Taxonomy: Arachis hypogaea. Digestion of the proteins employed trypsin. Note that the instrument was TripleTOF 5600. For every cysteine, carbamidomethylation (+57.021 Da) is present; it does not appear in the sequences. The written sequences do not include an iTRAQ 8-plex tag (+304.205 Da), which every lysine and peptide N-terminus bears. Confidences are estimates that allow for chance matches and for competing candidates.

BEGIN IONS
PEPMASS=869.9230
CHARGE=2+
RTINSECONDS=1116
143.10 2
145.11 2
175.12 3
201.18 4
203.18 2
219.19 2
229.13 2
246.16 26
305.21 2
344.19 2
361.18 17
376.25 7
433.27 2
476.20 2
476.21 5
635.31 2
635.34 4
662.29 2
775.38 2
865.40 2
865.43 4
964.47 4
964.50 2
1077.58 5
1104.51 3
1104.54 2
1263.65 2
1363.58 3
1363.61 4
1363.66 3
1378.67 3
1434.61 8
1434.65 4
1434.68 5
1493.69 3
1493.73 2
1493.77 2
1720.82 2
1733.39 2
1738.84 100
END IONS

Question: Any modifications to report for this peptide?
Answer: Yes, specifically deamidation on N10.

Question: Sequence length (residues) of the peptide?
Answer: Residues: 13.

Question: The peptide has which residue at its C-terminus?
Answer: Arginine [R].

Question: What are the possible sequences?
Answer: AGSDTEVLWN[Deamidated]DAR, 0.99

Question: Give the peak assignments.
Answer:
y1 175.12
y2-17 229.13
y2 246.16
y3 361.18
b1 376.25
b2 433.27
y4 476.21
b4 635.34
y5 662.29
y6 775.38
b6 865.43
b7 964.50
b8 1077.58
y9 1104.54
b9 1263.65
y12 1363.61
b10 1378.67
b11 1493.69

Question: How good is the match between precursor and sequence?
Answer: Compared with the calculated m/z (869.9311), the error amounts to -9.3 ppm.